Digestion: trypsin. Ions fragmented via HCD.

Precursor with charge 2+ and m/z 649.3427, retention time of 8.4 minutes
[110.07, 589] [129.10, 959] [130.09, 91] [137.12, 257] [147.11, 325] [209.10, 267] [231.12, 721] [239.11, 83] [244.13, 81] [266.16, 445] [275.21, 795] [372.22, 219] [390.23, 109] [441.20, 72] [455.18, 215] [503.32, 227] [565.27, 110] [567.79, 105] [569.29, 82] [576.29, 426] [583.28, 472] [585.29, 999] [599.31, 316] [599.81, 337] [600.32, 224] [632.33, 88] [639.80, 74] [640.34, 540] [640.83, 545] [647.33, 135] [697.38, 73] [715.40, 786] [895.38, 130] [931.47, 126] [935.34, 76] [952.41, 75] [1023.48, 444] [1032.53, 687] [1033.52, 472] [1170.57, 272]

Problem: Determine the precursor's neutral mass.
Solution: Take the m/z, subtract 1.00728, multiply what remains by 2, and you get 1296.671 Da.

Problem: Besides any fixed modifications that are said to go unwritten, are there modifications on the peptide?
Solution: No modification to report.

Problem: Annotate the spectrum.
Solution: y1 (147.11), y2 (275.21), y3 (390.23), y4 (503.32), y6 (715.40), y8 (931.47), y9 (1032.53), y10++ (585.29), b2 (266.16), b5 (583.28), b9 (1023.48), b10++ (576.29), y1-H2O (129.10), y1-NH3 (130.09), y3-H2O (372.22), y6-H2O (697.38), b5-H2O (565.27), precursor-H2O++ (640.34), precursor-NH3++ (640.83), HT internal (239.11), DK internal (244.13), DPDI internal (441.20), HTTD internal (455.18), PDIDK internal (569.29), immonium H (110.07)

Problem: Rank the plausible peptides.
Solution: KHTTDPDIDKK (prob. 0.99)

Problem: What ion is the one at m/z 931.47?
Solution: The peak at m/z 931.47 is y8: the last 8 residues (TDPDIDKK), charge 1+.

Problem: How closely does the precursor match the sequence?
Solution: The calculated m/z is 649.3410, so the error is +2.7 ppm.

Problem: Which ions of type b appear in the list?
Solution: b2, b5, b9 and b10.